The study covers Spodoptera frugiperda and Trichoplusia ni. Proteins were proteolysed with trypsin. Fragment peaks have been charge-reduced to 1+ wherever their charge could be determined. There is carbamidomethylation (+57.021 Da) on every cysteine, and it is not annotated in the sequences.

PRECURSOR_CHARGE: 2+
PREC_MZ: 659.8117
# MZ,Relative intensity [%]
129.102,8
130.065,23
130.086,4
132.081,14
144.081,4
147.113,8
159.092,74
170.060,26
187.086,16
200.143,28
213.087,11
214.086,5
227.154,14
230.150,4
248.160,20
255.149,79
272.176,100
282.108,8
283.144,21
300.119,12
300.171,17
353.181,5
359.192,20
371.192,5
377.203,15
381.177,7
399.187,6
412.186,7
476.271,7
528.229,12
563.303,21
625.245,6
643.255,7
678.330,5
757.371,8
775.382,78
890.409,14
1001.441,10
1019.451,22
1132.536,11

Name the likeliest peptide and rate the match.
WLEDPDSVETK - near certain

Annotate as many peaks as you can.
y1-H2O: 129.102
y1-NH3: 130.086
y1: 147.113
imm(W): 159.092
int. DP: 213.087
y2-H2O: 230.150
y2: 248.160
a2: 272.176
int. PDS-H2O: 282.108
int. PDS: 300.119
b2: 300.171
y3-H2O: 359.192
y3: 377.203
int. PDSV: 399.187
y4: 476.271
int. PDSVE: 528.229
y5: 563.303
y6: 678.330
y7-H2O: 757.371
y7: 775.382
y8: 890.409
y9-H2O: 1001.441
y9: 1019.451
y10: 1132.536

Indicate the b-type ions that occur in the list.
b2.

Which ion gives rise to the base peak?
Ion a2 is the peak at m/z 272.176: the first 2 residues (WL), charge 1+, minus CO.

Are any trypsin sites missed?
No missed sites.